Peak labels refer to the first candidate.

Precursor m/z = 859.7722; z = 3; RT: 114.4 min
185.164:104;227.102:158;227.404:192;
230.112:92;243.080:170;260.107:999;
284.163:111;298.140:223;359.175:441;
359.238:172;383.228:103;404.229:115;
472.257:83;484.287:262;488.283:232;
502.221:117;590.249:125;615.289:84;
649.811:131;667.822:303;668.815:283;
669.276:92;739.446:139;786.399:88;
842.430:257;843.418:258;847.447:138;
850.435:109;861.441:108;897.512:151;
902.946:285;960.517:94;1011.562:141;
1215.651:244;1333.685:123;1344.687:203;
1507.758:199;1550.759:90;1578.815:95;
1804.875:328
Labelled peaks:
y4	484.287
y7	739.446
y9	897.512
y10	1011.562
y12	1215.651
y13	1344.687
y14	1507.758
y15	1578.815
y17	1804.875
y17++	902.946
b2	260.107
b3	359.175
b4	472.257
b2-NH3	243.080
int PE	227.102
int GTA	230.112
int PEA	298.140
int PEAYE	590.249
Best candidate: MQVISTLPEAYEGFNGTAAIHLSK
Est. probability: 0.99
Also possible: -
Mods: none
Calculated monoisotopic mass: 2576.2945 Da
Cleavages seen: 12 of 23
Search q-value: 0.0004
Source protein: 3-carboxymuconate cyclase (SPD_1333, A0A0H2ZL92)
Location: 222-245
Order not fixed by the main ion series: M1-Q2, S5-L7, P8-E9, G13-F14, G16-T17, A18-I20, H21-K24

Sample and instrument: Species sampled: Streptococcus pneumoniae D39. Sample conditions: strain: D39; material: cell lysate; medium: C+Y medium; time: exponential phase (OD600 0.2); extract: GFP-Trap pull-down. Proteins were subjected to digestion with trypsin. Which instrument? Orbitrap Exploris 480.